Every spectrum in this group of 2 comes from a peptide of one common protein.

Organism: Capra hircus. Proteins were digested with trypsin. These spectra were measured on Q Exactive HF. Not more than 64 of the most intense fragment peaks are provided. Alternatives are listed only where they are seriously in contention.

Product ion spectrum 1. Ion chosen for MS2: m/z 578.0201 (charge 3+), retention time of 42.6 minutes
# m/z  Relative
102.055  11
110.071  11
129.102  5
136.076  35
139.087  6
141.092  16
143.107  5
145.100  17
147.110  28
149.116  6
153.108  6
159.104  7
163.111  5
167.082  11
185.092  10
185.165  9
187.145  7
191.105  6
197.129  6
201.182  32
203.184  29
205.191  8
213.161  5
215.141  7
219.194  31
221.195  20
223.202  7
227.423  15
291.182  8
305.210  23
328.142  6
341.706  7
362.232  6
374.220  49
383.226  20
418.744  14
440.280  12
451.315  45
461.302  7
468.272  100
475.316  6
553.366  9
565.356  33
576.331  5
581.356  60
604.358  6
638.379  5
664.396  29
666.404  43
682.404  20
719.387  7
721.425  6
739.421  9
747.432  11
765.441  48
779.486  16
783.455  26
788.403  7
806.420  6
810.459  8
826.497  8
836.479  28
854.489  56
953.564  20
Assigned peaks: 136.076 [imm Y], 305.210 [cleaved tag], 440.280 [a1], 451.315 [y1], 468.272 [b1], 553.366 [a2], 565.356 [y2], 581.356 [b2], 664.396 [b3-H2O], 666.404 [y3], 682.404 [b3], 765.441 [b4-H2O], 779.486 [y4], 783.455 [b4], 826.497 [a5], 836.479 [b5-H2O], 854.489 [b5], 953.564 [b6]
Proposed sequence: (+304.21)-YLTTAVITNK(+304.21)
ID confidence: very strong
Close rivals: n/a

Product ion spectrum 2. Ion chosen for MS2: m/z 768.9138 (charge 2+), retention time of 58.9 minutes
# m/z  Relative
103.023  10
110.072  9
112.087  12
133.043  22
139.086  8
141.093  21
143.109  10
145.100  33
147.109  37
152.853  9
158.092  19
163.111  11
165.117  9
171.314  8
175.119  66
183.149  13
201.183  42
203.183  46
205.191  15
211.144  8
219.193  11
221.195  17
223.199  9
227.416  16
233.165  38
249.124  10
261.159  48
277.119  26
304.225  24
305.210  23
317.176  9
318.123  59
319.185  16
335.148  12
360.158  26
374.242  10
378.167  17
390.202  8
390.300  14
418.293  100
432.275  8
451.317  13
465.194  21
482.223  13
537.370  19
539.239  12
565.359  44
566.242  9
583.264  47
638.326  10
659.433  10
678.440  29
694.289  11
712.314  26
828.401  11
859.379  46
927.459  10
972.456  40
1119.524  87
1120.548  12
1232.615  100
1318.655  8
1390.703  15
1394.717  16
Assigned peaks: 112.087 [imm R-NH3], 133.043 [imm C(cam)], 158.092 [y1-NH3], 175.119 [y1], 233.165 [int(FI-CO)], 249.124 [int(TF)], 261.159 [int(FI)], 277.119 [int(FE)], 305.210 [cleaved tag], 318.123 [y2-NH3], 335.148 [y2], 378.167 [int(FET)], 390.202 [int(IFE)], 390.300 [a1], 418.293 [b1], 465.194 [y3-NH3], 482.223 [y3], 537.370 [a2], 565.359 [b2], 566.242 [y4-NH3], 583.264 [y4], 678.440 [b3], 694.289 [y5-H2O], 712.314 [y5], 859.379 [y6], 972.456 [y7], 1119.524 [y8]
Proposed sequence: (+304.21)-LFIFETFC(+57.02)R
ID confidence: very strong
Close rivals: n/a

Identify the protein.
Eukaryotic translation initiation factor 3 subunit E (EIF3E, A0A8C2R2N2).

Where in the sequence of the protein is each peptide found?
YLTTAVITNK (256-265), LFIFETFCR (380-388).

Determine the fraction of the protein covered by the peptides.
The protein has 487 residues and they cover 19 of them (4%).